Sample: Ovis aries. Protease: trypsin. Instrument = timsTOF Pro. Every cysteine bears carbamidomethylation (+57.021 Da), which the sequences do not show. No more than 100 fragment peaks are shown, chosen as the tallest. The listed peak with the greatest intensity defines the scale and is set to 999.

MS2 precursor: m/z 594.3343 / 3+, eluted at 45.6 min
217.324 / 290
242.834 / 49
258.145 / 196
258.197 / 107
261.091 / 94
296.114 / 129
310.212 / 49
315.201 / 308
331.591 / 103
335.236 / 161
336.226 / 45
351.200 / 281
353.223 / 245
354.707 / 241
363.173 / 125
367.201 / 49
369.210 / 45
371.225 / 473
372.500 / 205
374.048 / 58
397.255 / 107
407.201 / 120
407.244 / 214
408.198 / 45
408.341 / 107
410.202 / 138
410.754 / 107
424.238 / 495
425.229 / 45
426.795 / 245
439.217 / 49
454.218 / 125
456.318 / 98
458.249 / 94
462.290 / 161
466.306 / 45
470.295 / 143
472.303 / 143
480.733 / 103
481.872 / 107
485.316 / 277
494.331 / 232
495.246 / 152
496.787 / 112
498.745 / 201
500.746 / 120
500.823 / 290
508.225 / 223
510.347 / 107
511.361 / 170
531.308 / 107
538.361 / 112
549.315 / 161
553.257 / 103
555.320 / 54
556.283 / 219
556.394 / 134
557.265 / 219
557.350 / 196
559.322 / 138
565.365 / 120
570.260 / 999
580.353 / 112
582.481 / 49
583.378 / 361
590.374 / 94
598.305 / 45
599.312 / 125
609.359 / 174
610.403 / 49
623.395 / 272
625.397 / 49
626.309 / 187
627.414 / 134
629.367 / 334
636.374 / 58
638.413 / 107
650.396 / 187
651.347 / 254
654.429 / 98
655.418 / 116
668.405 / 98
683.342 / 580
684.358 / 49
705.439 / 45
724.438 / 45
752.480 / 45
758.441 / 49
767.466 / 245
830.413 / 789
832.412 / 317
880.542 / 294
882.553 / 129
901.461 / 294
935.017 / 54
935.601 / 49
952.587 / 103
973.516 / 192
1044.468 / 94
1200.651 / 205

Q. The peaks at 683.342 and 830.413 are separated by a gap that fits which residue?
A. Observed difference: 147.071. Matching residue: phenylalanine (F). Residue mass: 147.068.

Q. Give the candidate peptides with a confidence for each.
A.
1. VLEKLPSLAFLYMEK (secure)

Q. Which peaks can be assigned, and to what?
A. 570.260 y_4 | 830.413 y_6 | 683.342 y_5 | 583.378 b_5 | 629.367 internal-PSLAFL | 880.542 b_8 | 901.461 y_7 | 767.466 b_7 | 258.145 y_2-H2O | 470.295 b_4 | 407.201 y_3 | 565.365 b_5-H2O | 369.210 internal-PSLA

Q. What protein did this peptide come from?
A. LRRNT domain-containing protein (JEQ12_003477, A0A835ZZ17), residues 301 to 315 (not unique: other genes encoding it, 1).

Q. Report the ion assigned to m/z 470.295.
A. m/z 470.295 is labelled b_4, which refers to the first 4 residues (VLEK), charge 1+.